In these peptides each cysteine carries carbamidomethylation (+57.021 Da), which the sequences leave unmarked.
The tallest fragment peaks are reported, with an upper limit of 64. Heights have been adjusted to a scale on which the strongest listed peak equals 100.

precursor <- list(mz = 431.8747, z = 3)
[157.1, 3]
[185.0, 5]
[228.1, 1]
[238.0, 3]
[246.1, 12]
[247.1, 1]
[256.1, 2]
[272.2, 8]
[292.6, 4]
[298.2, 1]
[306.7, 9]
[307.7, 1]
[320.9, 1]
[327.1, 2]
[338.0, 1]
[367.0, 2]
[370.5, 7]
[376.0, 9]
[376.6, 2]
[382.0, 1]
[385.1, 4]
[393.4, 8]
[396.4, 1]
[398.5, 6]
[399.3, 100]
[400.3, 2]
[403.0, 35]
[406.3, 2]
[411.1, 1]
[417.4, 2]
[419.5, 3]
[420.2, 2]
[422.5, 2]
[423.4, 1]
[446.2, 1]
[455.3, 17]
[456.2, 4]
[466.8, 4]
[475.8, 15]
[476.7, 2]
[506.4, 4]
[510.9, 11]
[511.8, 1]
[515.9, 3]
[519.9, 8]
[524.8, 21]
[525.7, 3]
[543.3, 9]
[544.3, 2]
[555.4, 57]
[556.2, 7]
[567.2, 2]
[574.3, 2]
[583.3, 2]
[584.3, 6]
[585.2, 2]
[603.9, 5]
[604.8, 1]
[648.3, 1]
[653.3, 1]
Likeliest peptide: SPAEAKS[Phospho]PAEVK, 0.99
Mods: phosphorylation on S7
Molecular formula: C52H89N14O22P
Mass error: +0.7 ppm
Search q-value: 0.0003
Taxon: Mus musculus
Neutral mass: 1292.602 Da
Order taken from the database: A5-K6, P8-E10, V11-K12
Annotated peaks:
[157.1, 3] a2
[185.0, 5] b2
[228.1, 1] n/a
[238.0, 3] n/a
[246.1, 12] y2
[247.1, 1] n/a
[256.1, 2] b3
[272.2, 8] y5^2+
[292.6, 4] b6^2+
[298.2, 1] n/a
[306.7, 9] y6-H3PO4^2+
[307.7, 1] n/a
[320.9, 1] n/a
[327.1, 2] n/a
[338.0, 1] n/a
[367.0, 2] n/a
[370.5, 7] n/a
[376.0, 9] b8-H3PO4^2+ or b7^2+
[376.6, 2] n/a
[382.0, 1] n/a
[385.1, 4] b4
[393.4, 8] n/a
[396.4, 1] n/a
[398.5, 6] n/a
[399.3, 100] prec-H3PO4^3+
[400.3, 2] n/a
[403.0, 35] y11^3+
[406.3, 2] y8-H3PO4^2+
[411.1, 1] n/a
[417.4, 2] n/a
[419.5, 3] n/a
[420.2, 2] n/a
[422.5, 2] n/a
[423.4, 1] n/a
[446.2, 1] n/a
[455.3, 17] y8^2+
[456.2, 4] n/a
[466.8, 4] n/a
[475.8, 15] b10-H3PO4^2+
[476.7, 2] n/a
[506.4, 4] y10-H3PO4^2+
[510.9, 11] y9-H2O^2+
[511.8, 1] n/a
[515.9, 3] n/a
[519.9, 8] y9^2+
[524.8, 21] b10^2+
[525.7, 3] n/a
[543.3, 9] y5
[544.3, 2] y5 M+1
[555.4, 57] y10^2+
[556.2, 7] n/a
[567.2, 2] n/a
[574.3, 2] n/a
[583.3, 2] n/a
[584.3, 6] b6
[585.2, 2] b6 M+1
[603.9, 5] y11^2+
[604.8, 1] n/a
[648.3, 1] n/a
[653.3, 1] b7-H3PO4

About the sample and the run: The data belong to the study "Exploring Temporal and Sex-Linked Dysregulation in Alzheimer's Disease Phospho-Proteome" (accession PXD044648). The sample originates from Mus musculus. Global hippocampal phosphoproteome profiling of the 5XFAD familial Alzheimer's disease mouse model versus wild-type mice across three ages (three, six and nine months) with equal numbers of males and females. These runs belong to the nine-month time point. Sample conditions: material: hippocampus; time: 9 months of age; extract: TiO2-enriched phosphopeptides. Protease used: trypsin. MS2 spectra: CID, acquired on LTQ Orbitrap Elite. Fragment m/z values are accurate only to about 0.5.